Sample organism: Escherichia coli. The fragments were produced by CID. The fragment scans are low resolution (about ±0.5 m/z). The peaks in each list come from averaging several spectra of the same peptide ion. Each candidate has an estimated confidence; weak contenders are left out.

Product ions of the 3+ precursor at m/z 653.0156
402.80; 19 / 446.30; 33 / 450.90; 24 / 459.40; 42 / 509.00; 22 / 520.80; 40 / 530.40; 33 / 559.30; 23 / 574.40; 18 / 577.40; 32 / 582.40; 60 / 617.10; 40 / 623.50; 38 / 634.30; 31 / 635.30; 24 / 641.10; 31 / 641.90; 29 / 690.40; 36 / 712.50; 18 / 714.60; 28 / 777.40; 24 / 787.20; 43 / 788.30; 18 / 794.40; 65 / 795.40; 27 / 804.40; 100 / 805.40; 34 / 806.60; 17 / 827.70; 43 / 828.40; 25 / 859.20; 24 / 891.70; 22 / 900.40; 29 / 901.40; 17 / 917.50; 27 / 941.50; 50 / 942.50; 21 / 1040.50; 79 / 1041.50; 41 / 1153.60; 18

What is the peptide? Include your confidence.
* E[-18.0106]KLDNLVFVINC[+57.0215]NLQR | very high, 99%

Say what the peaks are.
804.40 y6 | 1040.50 b9 | 794.40 b7 | 582.40 b5 or y9++ | 941.50 b8 | 459.40 y7++ | 1041.50 b9 13C | 520.80 b9++ | 690.40 y5 | 805.40 y6 13C | 530.40 y4 | 577.40 b10++ | 634.30 b11++ | 900.40 y7-NH3 | 714.60 b12++ | 795.40 b7 13C | 917.50 y7 | 828.40 b14++ | 777.40 b7-NH3 | 509.00 y8++ | 942.50 b8 13C | 402.80 y6++ | 1153.60 b10 | 901.40 y7-NH3 13C

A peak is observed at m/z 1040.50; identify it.
Peak m/z 1040.50 -> b9: the first 9 residues (EKLDNLVFV), charge 1+.

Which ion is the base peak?
m/z 804.40, ion y6, the last 6 residues (NCNLQR), charge 1+.

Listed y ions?
y4, y5, y6, y7 and y8.